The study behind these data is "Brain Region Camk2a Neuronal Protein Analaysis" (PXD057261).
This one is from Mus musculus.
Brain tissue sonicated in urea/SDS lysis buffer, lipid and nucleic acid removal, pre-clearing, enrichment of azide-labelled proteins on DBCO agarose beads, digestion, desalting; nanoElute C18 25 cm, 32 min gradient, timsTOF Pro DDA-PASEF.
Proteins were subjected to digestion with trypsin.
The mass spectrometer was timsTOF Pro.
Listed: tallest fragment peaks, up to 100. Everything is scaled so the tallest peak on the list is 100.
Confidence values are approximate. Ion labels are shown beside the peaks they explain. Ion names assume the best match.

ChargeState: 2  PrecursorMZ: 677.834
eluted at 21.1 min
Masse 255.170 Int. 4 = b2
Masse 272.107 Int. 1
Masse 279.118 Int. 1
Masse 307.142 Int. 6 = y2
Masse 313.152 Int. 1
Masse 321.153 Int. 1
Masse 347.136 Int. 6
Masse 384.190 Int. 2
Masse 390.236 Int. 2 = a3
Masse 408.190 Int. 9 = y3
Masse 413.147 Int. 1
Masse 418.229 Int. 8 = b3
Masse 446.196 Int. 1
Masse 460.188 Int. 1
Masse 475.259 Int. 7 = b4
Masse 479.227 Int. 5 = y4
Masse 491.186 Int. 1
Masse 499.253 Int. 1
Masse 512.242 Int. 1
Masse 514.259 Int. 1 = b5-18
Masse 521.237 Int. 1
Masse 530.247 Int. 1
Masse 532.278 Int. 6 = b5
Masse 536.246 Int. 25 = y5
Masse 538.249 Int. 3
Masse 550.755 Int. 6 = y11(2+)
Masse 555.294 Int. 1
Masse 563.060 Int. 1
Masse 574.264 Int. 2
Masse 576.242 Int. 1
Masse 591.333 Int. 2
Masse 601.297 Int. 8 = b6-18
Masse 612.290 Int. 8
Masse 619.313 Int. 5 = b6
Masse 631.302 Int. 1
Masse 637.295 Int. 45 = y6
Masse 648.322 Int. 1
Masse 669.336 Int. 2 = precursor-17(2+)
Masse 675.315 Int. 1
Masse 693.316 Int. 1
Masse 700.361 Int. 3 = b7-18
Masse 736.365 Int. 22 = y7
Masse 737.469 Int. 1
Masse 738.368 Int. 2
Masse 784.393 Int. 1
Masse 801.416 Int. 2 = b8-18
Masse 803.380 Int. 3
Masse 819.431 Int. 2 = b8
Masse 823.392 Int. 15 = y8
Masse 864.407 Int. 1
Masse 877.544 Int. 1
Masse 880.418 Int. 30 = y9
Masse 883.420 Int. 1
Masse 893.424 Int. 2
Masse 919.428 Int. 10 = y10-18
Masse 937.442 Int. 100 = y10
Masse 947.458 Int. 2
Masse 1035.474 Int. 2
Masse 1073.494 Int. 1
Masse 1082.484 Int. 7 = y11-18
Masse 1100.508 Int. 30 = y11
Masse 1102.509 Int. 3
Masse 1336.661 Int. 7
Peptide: (+27.99)-IIYGGSVTGATC(+57.02)K, 0.85
Modifications: formylation on the N-terminus and carbamidomethylation on C12
Calculated mass: 1353.6599 Da
Cleavages seen: 10 of 12
Protein: Triosephosphate isomerase (Tpi1, P17751)
Taxon: Mus musculus
Observed mass: 1353.653 Da
Order not fixed by the main ion series: I1-I2, C12-K13